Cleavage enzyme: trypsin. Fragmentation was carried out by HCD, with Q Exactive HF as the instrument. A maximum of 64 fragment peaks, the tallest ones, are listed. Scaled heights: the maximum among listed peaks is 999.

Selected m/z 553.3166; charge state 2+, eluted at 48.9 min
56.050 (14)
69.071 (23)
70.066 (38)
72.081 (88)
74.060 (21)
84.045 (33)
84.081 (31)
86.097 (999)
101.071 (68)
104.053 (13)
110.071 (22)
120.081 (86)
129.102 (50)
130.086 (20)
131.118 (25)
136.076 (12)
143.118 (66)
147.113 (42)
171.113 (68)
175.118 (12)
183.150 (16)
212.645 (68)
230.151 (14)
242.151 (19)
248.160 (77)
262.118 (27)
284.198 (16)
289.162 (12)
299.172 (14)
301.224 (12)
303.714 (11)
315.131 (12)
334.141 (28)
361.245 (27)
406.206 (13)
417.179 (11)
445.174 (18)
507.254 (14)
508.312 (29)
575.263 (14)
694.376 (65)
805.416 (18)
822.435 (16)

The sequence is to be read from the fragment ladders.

Given a precursor m/z of 553.3166 and a charge of 2+, the neutral mass equals 1104.619 Da.

With water plus a proton (19.018) as the starting point, the y ladder from the C-terminus reads:
y1 147.113: +128.095 = K
y2 248.160: +101.047 = T
y3 361.245: +113.085 = L/I
y4 508.312: +147.067 = F
y? 694.376: +186.064 = perhaps W, or A + D, or E + G (order unknown)
y? 822.435: +128.059 = Q
Final y -> MH+: 283.19 = a gap (residues unknown)

b ladder, read from the N-terminal end, beginning with a proton (1.007):
b2 171.113: +170.106 = perhaps A + V, or G + L/I (order unknown)
b3 284.198: +113.085 = L/I

Reading, N- to C-terminus: <170.106>LQ<186.064>FLTK (unresolved stretches are given as masses). Each L may be isoleucine.

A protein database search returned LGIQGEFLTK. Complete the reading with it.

170.106 Da is LG, whose residues add up to 170.106.
186.064 Da is GE, whose residues add up to 186.064.
The whole peptide comes to 1104.618 Da, against 1104.619 measured.

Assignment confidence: very high
Explained peaks: imm T = 74.06, imm E-H2O = 84.05, imm K-NH3 = 84.08, imm L/I = 86.10, imm Q = 101.07, imm F = 120.08, y1-H2O = 129.10, y1-NH3 = 130.09, a2 = 143.12, y1 = 147.11, b2 = 171.11, y2-H2O = 230.15, internal IQ = 242.15, y2 = 248.16, b3 = 284.20, internal GIQ = 299.17, internal QGE = 315.13, internal GEF = 334.14, y3 = 361.25, y4 = 508.31, y6 = 694.38, y7 = 822.44